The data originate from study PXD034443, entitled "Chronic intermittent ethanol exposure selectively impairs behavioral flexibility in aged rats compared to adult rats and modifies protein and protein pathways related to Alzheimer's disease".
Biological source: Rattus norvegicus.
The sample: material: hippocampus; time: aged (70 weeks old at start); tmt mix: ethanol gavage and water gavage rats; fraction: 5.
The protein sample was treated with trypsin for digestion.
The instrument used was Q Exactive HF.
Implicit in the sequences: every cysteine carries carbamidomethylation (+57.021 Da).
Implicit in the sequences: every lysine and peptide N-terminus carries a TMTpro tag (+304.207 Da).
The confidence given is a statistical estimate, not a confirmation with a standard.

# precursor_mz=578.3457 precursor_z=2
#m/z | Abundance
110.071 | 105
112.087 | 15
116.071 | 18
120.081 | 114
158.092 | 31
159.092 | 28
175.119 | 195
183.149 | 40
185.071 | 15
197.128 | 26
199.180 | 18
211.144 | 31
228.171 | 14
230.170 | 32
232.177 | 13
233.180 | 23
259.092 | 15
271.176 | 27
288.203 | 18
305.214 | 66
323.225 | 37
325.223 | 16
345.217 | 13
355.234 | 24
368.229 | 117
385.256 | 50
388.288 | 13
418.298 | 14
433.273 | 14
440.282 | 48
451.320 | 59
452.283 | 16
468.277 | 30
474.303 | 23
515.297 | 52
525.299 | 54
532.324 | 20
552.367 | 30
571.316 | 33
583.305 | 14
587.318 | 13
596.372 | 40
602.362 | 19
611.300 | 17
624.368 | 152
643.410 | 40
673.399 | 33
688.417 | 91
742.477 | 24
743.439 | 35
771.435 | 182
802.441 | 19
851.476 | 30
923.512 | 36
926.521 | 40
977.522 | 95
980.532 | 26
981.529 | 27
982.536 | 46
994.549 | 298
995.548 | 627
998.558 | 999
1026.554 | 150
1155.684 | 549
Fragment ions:
  112.087 imm(R-NH3)
  120.081 imm(F)
  158.092 y1-NH3
  175.119 y1
  271.176 y2-NH3
  288.203 y2
  305.214 tag ion
  368.229 y3-NH3
  385.256 y3
  440.282 a1
  468.277 b1
  515.297 y4-NH3
  525.299 b2
  532.324 y4
  596.372 a3
  624.368 b3
  688.417 y6
  743.439 a4
  771.435 b4
  1155.684 prec
Putative peptide: YGVFPLR
Confidence: 99%
Molecular formula: C50[13C]7H87N11[15N]2O12
Mass error: -0.4 ppm
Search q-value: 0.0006
Measured neutral mass: 1154.677 Da
Residues whose order the peaks leave open: none